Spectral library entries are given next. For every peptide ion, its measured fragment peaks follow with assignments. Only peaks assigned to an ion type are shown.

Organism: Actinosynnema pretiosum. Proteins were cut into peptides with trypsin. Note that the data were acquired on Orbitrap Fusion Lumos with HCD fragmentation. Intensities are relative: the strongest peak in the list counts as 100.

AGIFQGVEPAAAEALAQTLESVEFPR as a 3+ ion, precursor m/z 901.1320
120.081 48 imm. F
175.119 49 y1
201.087 37 int. AE
215.139 25 int. TL
240.134 56 int. PAA
242.149 45 b3
255.146 80 y2-NH3
272.123 33 int. AAE
272.172 100 y2
276.134 38 int. FQ
311.171 31 int. PAAA
369.177 32 int. EPAA
402.214 25 y3-NH3
419.239 97 y3
440.213 44 int. PAAAE
511.249 33 int. PAAAEA
548.282 56 y4
647.347 22 y5
734.381 87 y6
802.407 56 b8
863.421 95 y7
970.497 38 b10
976.504 69 y8
1041.548 43 b11
1077.561 83 y9
1112.573 23 b12
1188.591 28 y10-NH3
1205.607 50 y10
1241.602 24 b13
1276.652 58 y11
1389.737 24 y12
How sure: near certain

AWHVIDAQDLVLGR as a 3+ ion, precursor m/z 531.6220
110.071 20 imm. H
158.092 14 y1-NH3
175.119 35 y1
185.165 15 int. VI-CO
201.122 12 int. ID-CO
209.139 11 int. HV-CO
213.159 8 int. VI
215.114 24 y2-NH3
229.117 11 int. ID
232.140 31 y2
237.134 18 int. HV
328.194 24 y3-NH3
345.224 89 y3
377.171 10 b3-H2O
395.181 97 b3
444.292 100 y4
465.246 15 int. HVID
466.256 11 a4
494.250 58 b4
557.376 51 y5
607.333 17 b5
672.404 61 y6
722.360 33 b6
783.436 11 y7-NH3
793.402 16 b7
1036.479 16 b9
How sure: near certain